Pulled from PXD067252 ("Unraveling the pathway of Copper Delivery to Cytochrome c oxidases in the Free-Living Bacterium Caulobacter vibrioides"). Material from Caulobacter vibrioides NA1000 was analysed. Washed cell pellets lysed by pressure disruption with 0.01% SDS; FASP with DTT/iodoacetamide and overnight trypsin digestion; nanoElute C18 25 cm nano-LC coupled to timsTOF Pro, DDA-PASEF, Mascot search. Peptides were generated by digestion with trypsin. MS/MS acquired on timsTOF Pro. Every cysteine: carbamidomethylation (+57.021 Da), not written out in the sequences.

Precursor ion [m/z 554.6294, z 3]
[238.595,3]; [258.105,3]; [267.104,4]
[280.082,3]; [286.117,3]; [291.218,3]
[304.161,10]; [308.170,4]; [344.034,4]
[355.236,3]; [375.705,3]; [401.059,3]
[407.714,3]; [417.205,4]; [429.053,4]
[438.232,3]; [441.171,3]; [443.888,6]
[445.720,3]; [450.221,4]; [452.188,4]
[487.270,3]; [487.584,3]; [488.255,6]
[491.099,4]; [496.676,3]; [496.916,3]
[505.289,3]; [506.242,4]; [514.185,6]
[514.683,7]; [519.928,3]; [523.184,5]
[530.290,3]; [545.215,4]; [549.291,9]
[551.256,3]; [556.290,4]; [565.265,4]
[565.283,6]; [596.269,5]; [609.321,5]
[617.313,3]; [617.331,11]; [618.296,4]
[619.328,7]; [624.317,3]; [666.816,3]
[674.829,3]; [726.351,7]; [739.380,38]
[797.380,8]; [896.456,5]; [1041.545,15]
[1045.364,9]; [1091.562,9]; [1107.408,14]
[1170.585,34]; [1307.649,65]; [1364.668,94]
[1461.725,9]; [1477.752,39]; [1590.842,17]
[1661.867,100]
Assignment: unknown